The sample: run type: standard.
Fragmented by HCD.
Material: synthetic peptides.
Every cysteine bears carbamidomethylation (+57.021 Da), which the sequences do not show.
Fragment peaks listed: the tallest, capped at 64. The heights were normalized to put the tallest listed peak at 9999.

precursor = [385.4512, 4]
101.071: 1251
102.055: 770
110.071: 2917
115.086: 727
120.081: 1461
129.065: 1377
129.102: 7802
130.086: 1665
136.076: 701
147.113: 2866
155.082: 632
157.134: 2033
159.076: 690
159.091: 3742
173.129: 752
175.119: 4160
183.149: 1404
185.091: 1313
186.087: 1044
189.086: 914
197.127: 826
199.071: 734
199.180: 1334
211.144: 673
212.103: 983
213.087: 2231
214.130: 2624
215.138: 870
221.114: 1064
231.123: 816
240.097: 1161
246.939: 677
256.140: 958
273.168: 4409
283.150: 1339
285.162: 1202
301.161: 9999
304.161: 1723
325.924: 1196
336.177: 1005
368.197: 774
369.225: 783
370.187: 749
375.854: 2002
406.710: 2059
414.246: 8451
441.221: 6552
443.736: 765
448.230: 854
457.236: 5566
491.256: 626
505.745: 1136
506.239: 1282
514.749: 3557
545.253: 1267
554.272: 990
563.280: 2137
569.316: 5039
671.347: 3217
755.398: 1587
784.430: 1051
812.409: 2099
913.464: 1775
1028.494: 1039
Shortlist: {"RGSLPDTGWKHER": "99%"}
Bonds covered: 11 of 12 | Order not fixed by the main ion series: R1-G2
Fragment matches: imm E 102.055 | imm H 110.071 | internal TG 159.076 | imm W 159.091 | y1 175.119 | internal LP-CO 183.149 | internal PD-CO 185.091 | internal LP 211.144 | internal PD 213.087 | b2 214.130 | y3²⁺ 221.114 | a3 273.168 | b3-H2O 283.150 | y4²⁺ 285.162 | b3 301.161 | y2 304.161 | y9³⁺ 375.854 | y6²⁺ 406.710 | b4 414.246 | y3 441.221 | y7-H2O²⁺ 448.230 | y7²⁺ 457.236 | y8-H2O²⁺ 505.745 | y8-NH3²⁺ 506.239 | y8²⁺ 514.749 | y9-H2O²⁺ 554.272 | y9²⁺ 563.280 | y4 569.316 | y5 755.398 | y6 812.409 | y7 913.464 | y8 1028.494